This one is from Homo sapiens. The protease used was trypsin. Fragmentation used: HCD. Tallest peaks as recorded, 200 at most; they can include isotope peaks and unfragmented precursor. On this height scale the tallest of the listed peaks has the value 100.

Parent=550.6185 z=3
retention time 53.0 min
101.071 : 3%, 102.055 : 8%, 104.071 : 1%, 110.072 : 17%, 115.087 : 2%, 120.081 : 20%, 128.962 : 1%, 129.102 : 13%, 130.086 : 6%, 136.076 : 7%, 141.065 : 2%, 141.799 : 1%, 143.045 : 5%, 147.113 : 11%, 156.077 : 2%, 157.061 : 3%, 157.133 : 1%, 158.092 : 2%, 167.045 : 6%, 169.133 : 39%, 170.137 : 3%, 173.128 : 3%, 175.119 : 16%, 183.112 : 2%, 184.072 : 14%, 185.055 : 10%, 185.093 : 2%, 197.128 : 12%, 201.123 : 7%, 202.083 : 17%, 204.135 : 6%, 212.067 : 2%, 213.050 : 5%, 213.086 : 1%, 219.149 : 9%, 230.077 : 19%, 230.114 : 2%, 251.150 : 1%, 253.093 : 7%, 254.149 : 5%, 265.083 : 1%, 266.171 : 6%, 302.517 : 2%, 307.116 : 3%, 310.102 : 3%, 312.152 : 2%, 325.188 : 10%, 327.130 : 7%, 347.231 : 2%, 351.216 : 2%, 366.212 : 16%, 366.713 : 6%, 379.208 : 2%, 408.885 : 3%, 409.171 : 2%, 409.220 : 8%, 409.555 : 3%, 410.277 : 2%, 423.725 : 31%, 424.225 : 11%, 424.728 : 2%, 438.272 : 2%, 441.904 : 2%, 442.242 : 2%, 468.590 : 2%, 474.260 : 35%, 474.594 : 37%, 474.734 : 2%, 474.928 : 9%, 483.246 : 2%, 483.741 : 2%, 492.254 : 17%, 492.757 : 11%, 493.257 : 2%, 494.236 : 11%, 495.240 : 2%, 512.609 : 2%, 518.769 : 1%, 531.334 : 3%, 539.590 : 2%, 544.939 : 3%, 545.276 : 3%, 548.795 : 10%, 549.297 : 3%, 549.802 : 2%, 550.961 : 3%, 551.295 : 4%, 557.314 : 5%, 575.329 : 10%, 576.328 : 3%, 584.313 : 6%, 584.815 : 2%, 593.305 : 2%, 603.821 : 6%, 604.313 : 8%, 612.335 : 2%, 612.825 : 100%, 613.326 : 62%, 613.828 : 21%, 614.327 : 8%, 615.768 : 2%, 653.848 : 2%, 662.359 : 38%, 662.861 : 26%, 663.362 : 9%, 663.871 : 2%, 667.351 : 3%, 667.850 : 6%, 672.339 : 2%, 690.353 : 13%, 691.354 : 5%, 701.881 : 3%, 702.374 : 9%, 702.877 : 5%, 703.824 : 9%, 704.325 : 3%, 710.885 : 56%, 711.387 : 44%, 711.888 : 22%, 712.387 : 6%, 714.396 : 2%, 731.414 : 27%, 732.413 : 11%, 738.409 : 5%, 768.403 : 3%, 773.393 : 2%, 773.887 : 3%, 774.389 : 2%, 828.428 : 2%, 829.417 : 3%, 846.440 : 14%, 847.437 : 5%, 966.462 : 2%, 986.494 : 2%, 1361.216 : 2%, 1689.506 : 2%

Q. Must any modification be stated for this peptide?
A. Yes. Mods: deamidation on N9.

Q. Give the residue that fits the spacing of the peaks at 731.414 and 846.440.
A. The spacing comes out at 115.026. That corresponds to asparagine (N) with deamidation, residue mass 115.027.

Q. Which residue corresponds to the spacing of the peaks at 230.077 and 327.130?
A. Measured gap 97.053 versus residue mass 97.053: a match to proline (P).

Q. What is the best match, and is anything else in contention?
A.
1. NDPVGAIHN(deam)AESLRR - 99%

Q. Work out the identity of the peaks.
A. 102.055 (immonium E), 110.072 (immonium H), 158.092 (y1-NH3), 169.133 (internal-PV-CO), 170.137 (internal-PV-CO 13C), 173.128 (internal-SL-CO), 175.119 (y1), 183.112 (internal-SL-H2O), 185.093 (internal-DP-CO), 197.128 (internal-PV), 201.123 (internal-SL), 202.083 (a2), 212.067 (b2-H2O), 213.050 (b2-NH3), 213.086 (internal-DP), 230.077 (b2), 251.150 (internal-IH), 253.093 (internal-HN(deam)), 254.149 (internal-PVG), 266.171 (y4²⁺), 310.102 (b3-NH3), 325.188 (internal-PVGA), 327.130 (b3), 366.212 (y6²⁺), 366.713 (y6²⁺ 13C), 379.208 (internal-GAIH), 409.171 (b4-NH3), 423.725 (y7²⁺), 424.225 (y7²⁺ 13C), 424.728 (y7²⁺ 13C2), 438.272 (internal-PVGAI), 474.260 (y13³⁺), 474.594 (y13³⁺ 13C), 474.928 (y13³⁺ 13C2), 483.246 (y8-H2O²⁺), 483.741 (y8-NH3²⁺), 492.254 (y8²⁺), 492.757 (y8²⁺ 13C), 493.257 (y8²⁺ 13C2), 531.334 (y4), 544.939 (precursor-NH3³⁺), 545.276 (precursor-NH3³⁺ 13C), 548.795 (y9²⁺), 549.297 (y9²⁺ 13C), 549.802 (y9²⁺ 13C2), 575.329 (internal-PVGAIH), 576.328 (internal-PVGAIH 13C), 584.313 (y10²⁺), 584.815 (y10²⁺ 13C), 603.821 (y11-H2O²⁺), 604.313 (y11-NH3²⁺), 612.825 (y11²⁺), 613.326 (y11²⁺ 13C), 613.828 (y11²⁺ 13C2), 614.327 (y11²⁺ 13C3), 653.848 (y12-NH3²⁺), 662.359 (y12²⁺), 662.861 (y12²⁺ 13C), 663.362 (y12²⁺ 13C2), 701.881 (y13-H2O²⁺), 702.374 (y13-NH3²⁺), 702.877 (y13-NH3²⁺ 13C), 710.885 (y13²⁺), 711.387 (y13²⁺ 13C), 711.888 (y13²⁺ 13C2), 712.387 (y13²⁺ 13C3), 714.396 (y6-NH3), 731.414 (y6), 732.413 (y6 13C), 768.403 (y14²⁺), 828.428 (y7-H2O), 829.417 (y7-NH3), 846.440 (y7), 847.437 (y7 13C)